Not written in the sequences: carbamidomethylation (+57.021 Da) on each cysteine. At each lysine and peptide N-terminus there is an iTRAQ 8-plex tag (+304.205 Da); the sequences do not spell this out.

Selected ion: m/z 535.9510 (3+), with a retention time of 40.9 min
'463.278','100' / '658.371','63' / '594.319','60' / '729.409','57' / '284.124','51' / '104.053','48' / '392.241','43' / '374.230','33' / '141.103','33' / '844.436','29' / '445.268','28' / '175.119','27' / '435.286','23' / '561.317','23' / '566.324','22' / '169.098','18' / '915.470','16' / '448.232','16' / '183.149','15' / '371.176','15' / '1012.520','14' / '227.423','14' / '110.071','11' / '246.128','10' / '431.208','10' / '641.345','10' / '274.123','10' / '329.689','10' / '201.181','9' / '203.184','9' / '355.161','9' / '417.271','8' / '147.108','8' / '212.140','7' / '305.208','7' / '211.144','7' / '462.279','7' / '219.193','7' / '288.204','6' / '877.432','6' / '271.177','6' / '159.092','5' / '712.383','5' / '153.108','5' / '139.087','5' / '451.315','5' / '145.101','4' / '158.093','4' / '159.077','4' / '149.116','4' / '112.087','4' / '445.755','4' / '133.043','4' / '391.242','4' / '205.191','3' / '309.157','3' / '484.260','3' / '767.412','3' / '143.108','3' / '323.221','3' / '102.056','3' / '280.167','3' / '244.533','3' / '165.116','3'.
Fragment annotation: 175.119 (y1 +R) | 288.204 (y2 +L) | 448.232 (y3 +C) | 561.317 (y4 +L) | 658.371 (y5 +P) | 329.689 (y5^2) | 729.409 (y6 +A) | 844.436 (y7 +D) | 915.470 (y8 +A) | 1012.520 (y9 +P) | 392.241 (b1 +S) | 463.278 (b2 +A) | 594.319 (b3 +M) | 877.432 (b6 +PAD) | 158.093 (y1-NH3) | 271.177 (y2-NH3) | 431.208 (y3-NH3) | 641.345 (y5-NH3) | 712.383 (y6-NH3) | 445.268 (b2-H2O) | 435.286 (a2) | 566.324 (a3) | 141.103 (internal-PA-CO) | 169.098 (internal-PA) | 183.149 (internal-PL-CO) | 211.144 (internal-PL) | 246.128 (internal-LC-CO) | 274.123 (internal-LC) | 284.124 (internal-PAD) | 355.161 (internal-PADA) | 371.176 (internal-PLC) | 484.260 (internal-PLCL) | 104.053 (immonium M) | 112.087 (immonium R-NH3) | 133.043 (immonium C(cam))
Interpretation: SAMPADAPLCLR
Est. probability: 99%
Mass error: -0.6 ppm
Explained intensity: 81%
Bonds covered: 11 of 11
Protein match: Fibromodulin (FMOD, A0A452G6M3)
Residues: 358-369
Precursor neutral mass: 1604.831 Da
Residues the ladder does not order: none

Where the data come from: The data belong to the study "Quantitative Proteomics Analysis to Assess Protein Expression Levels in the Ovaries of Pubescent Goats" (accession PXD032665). In terms of species, the sample is from Capra hircus. The sample: strain: Anhui white goat; material: ovary; itraq mix: prepubertal and pubertal ovaries. The digestion used trypsin. Instrument: Q Exactive HF.